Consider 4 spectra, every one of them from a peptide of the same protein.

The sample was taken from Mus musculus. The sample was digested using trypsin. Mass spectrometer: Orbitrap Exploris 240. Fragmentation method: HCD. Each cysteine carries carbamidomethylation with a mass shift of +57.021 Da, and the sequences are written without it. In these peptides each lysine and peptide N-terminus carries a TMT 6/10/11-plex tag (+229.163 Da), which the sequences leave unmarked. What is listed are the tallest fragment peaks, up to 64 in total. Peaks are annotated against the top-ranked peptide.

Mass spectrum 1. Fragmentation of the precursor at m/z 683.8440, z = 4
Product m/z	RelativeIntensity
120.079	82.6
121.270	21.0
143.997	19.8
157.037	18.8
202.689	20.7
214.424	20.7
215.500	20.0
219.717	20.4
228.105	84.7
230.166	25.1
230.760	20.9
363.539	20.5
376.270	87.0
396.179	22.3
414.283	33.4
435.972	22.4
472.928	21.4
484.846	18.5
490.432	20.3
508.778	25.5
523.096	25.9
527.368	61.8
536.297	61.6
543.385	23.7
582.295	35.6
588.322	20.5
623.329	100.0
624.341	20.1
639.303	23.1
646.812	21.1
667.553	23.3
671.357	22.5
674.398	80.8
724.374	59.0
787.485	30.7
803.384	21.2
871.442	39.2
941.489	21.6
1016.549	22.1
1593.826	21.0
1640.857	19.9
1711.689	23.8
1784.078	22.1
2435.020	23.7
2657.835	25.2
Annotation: {"y1": 376.27, "y2": 536.30, "y3": 623.33, "y4": 724.37, "y5": 871.44, "b2": 414.28, "b3": 527.37, "b4": 674.40, "b5": 787.49, "b7": 1016.55, "imm. F": 120.08, "intact tag": 230.17}
Match: LALM(ox)LNDM(ox)ELVEDIFTSCK 99%

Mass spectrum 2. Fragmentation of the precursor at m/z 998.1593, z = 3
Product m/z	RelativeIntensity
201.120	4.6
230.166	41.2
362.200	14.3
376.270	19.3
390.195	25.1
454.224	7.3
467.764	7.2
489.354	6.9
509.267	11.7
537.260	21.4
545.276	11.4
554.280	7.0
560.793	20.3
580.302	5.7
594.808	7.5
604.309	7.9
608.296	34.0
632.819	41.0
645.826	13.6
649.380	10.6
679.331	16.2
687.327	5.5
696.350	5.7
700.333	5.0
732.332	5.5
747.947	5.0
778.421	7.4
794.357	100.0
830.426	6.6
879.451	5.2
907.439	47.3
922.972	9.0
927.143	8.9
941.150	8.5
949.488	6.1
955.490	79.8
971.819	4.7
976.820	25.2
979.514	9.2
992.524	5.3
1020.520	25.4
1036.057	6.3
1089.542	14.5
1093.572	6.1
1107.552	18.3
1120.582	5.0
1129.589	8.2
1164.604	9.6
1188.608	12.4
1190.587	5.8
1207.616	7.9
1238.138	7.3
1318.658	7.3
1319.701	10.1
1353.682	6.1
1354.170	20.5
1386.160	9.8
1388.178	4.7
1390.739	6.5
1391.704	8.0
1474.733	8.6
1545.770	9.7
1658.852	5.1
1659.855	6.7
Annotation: {"y1": 376.27, "y2": 489.35, "y3": 649.38, "y4": 778.42, "y5(2+)": 467.76, "y7": 1120.58, "y7(2+)": 560.79, "y8": 1207.62, "y8(2+)": 604.31, "b1": 390.20, "b2": 537.26, "b3": 608.30, "b4": 679.33, "b5": 794.36, "b6": 907.44, "b7": 1020.52, "b8": 1107.55, "b10": 1319.70, "b11": 1390.74, "y8-NH3": 1190.59, "b8-H2O": 1089.54, "b9-H2O": 1188.61, "a1": 362.20, "a2": 509.27, "a3": 580.30, "a6": 879.45, "a7": 992.52, "precursor-CH4SO(3+)": 976.82, "int. IS": 201.12, "intact tag": 230.17}
Match: CFAADIISVLAM(ox)TM(ox)SGERECLK 99%

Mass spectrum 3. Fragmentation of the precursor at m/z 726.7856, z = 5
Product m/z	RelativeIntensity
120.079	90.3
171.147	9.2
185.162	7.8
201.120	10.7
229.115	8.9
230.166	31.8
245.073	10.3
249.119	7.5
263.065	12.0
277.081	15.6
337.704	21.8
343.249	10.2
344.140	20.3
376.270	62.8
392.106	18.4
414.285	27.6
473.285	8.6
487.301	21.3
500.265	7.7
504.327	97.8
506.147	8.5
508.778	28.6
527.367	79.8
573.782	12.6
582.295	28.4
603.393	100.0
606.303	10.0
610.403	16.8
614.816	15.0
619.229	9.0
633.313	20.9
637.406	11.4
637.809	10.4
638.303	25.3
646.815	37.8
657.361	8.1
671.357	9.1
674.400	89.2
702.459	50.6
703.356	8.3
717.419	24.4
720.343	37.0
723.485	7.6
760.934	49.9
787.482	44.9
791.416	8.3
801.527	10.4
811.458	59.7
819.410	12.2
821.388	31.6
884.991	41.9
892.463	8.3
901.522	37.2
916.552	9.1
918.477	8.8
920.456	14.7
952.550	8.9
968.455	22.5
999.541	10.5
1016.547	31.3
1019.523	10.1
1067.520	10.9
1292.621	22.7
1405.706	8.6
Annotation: {"y1": 376.27, "y2": 504.33, "y3": 603.39, "y4": 702.46, "y5": 801.53, "y6": 916.55, "y7(2+)": 637.41, "y8(2+)": 717.42, "y9(2+)": 760.93, "y10(2+)": 811.46, "y11(2+)": 884.99, "b1": 343.25, "b2": 414.29, "b3": 527.37, "b4": 674.40, "b5": 787.48, "b6": 901.52, "b7": 1016.55, "b9": 1292.62, "b10": 1405.71, "y2-NH3": 487.30, "b4-CH4SO": 610.40, "b5-CH4SO": 723.49, "b7-CH4SO": 952.55, "int. VE-CO": 201.12, "int. VE": 229.12, "int. ED": 245.07, "int. FT": 249.12, "int. DM(ox)": 263.07, "int. M(ox)E": 277.08, "int. VED": 344.14, "int. DM(ox)E": 392.11, "int. KD": 473.29, "int. NDM(ox)E": 506.15, "int. CKD": 633.31, "int. SCKD": 720.34, "imm. F": 120.08, "intact tag": 230.17}
Match: LALM(ox)LNDM(ox)ELVEDIFTSCKDVVVQK 99%

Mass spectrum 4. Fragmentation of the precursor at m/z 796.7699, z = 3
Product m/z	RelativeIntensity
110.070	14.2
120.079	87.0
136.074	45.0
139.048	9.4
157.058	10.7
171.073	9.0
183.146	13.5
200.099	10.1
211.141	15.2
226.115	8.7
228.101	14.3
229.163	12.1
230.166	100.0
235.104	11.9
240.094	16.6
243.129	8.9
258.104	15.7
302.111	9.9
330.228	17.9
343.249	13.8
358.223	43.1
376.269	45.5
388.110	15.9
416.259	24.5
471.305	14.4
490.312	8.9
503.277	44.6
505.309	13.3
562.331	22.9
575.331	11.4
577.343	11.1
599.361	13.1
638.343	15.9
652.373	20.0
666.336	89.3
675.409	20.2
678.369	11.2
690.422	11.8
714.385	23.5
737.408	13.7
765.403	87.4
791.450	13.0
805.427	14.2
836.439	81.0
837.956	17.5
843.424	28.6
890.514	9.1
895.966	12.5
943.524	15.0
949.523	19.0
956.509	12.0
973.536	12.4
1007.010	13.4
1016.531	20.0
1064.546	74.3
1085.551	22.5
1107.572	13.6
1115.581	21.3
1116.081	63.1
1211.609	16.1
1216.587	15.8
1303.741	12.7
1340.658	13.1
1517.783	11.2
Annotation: {"y1": 376.27, "y2": 505.31, "y3": 562.33, "y4": 675.41, "y5(2+)": 416.26, "y9": 1303.74, "y9(2+)": 652.37, "y12(2+)": 837.96, "b1": 358.22, "b2": 471.31, "b3": 599.36, "b4": 714.39, "b5": 843.42, "b6": 956.51, "b7": 1085.55, "b8": 1216.59, "b15(2+)": 1007.01, "y6-NH3": 943.52, "a1": 330.23, "intact tag": 230.17}
Match: QLQDELEMLVERLGEK 99%

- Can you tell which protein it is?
  26S proteasome non-ATPase regulatory subunit 2 (Psmd2, Q8VDM4).

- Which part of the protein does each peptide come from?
  QLQDELEMLVERLGEK (51-66), CFAADIISVLAMTMSGERECLK (120-141), LALMLNDMELVEDIFTSCK (268-286), LALMLNDMELVEDIFTSCKDVVVQK (268-292).

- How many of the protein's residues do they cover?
  63 of 908 residues, which is 7%.